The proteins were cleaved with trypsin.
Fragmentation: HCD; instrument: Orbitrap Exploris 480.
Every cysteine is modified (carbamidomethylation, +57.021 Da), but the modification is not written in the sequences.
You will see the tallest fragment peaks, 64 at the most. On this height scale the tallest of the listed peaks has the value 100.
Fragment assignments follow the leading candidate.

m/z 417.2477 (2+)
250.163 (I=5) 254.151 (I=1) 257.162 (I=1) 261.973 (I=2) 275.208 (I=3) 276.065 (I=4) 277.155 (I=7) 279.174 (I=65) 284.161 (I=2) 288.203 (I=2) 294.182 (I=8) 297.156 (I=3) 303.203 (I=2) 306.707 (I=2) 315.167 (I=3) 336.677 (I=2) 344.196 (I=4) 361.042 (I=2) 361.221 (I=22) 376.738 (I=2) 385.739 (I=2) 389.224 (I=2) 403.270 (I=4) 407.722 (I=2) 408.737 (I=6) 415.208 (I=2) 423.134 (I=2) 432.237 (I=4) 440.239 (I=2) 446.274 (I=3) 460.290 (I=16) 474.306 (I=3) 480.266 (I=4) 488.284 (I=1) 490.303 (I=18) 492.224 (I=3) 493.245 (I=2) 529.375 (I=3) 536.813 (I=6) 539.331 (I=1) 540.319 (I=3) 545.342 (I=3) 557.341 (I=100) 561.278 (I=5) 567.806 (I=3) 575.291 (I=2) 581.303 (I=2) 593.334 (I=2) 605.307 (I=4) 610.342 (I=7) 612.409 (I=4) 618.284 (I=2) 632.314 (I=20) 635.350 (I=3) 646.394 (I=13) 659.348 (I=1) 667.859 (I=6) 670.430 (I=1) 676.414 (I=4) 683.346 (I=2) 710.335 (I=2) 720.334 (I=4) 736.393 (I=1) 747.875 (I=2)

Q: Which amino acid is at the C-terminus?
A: R = arginine.

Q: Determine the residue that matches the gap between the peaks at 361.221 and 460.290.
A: Gap: 99.069 | Match: valine (V) | Residue mass: 99.068

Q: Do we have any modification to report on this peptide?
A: None.

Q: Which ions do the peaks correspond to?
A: y3 = 361.221, y4 = 460.290, y5 = 557.341, y5^2 = 279.174, y6 = 670.430, b2 = 277.155, y2-17 = 257.162, y3-17 = 344.196, y5-18 = 539.331, y5-17 = 540.319, parent-17^2 = 408.737, internal-PVS = 284.161

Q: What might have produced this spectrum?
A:
- YLPVSVR	0.99

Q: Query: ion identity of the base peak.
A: Identity of m/z 557.341: y5 - the last 5 residues (PVSVR), charge 1+.